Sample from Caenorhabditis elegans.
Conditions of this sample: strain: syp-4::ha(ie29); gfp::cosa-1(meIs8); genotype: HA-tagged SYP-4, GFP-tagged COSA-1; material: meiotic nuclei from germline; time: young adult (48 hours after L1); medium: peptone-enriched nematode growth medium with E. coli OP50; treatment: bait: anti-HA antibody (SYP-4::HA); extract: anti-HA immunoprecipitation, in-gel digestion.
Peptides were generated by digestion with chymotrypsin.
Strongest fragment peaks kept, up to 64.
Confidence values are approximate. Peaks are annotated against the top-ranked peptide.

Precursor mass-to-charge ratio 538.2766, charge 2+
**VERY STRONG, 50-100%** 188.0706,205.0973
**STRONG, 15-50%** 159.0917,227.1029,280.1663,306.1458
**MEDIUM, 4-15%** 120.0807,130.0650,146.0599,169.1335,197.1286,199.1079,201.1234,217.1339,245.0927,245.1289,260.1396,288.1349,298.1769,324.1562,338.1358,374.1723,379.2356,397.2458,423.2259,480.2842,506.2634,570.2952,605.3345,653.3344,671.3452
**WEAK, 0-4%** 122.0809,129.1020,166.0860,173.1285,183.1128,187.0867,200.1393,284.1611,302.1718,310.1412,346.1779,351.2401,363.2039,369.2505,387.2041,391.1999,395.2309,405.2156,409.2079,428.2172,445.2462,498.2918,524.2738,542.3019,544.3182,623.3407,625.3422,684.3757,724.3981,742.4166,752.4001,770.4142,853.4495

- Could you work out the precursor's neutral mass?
  1074.539 Da, found by subtracting 1.00728 from the m/z and multiplying the difference by 2.

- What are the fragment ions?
  205.0973 (y1), 306.1458 (y2), 405.2156 (y3), 506.2634 (y4), 605.3345 (y5), 245.1289 (b2), 374.1723 (b3), 570.2952 (b5), 671.3452 (b6), 770.4142 (b7), 187.0867 (y1-18), 288.1349 (y2-18), 387.2041 (y3-18), 684.3757 (y6-18), 653.3344 (b6-18), 752.4001 (b7-18), 853.4495 (b8-18), 217.1339 (a2), 346.1779 (a3), 542.3019 (a5), 742.4166 (a7), 280.1663 (internal-PVT-18), 284.1611 (internal-TVT-18), 298.1769 (internal-PVT), 302.1718 (internal-TVT), 324.1562 (internal-PEP), 397.2458 (internal-PVTV), 423.2259 (internal-PEPV), 498.2918 (internal-PVTVT), 524.2738 (internal-PEPVT), 623.3407 (internal-PEPVTV), 120.0807 (imm(F)), 159.0917 (imm(W))

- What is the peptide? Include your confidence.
  - FPEPVTVTW - secure

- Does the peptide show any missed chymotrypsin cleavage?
  No missed sites.

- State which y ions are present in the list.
  y1, y2, y3, y4 and y5.

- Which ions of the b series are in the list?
  b2, b3, b5, b6 and b7.

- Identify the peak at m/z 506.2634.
  m/z 506.2634, ion y4, the last 4 residues (TVTW), charge 1+.